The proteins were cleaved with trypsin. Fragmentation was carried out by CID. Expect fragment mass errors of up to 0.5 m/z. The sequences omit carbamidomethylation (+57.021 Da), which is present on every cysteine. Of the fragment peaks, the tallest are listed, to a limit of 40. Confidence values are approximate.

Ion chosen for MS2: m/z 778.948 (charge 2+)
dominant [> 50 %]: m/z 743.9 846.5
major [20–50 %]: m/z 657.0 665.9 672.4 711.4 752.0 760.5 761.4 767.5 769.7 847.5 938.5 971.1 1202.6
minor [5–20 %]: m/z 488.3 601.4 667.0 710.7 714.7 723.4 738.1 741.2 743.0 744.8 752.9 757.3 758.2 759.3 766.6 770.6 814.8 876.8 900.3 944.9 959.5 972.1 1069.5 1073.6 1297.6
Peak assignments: {"488.3": "y_4", "601.4": "y_5", "672.4": "y_6", "759.3": "y_7", "846.5": "y_8", "959.5": "y_9", "1073.6": "y_10", "1202.6": "y_11", "665.9": "y_12++", "711.4": "b_6", "1069.5": "b_10", "1297.6": "b_12", "938.5": "b_9-H2O", "769.7": "parent-H2O++", "847.5": "y_8 isotope"}
Top hit: LIQENISSALDILK
Match probability: 0.99
Modified residues: none
Matched intensity: 44%
Bond coverage: 10 of 13
Order not shown by the fragments: D11-I12, L13-K14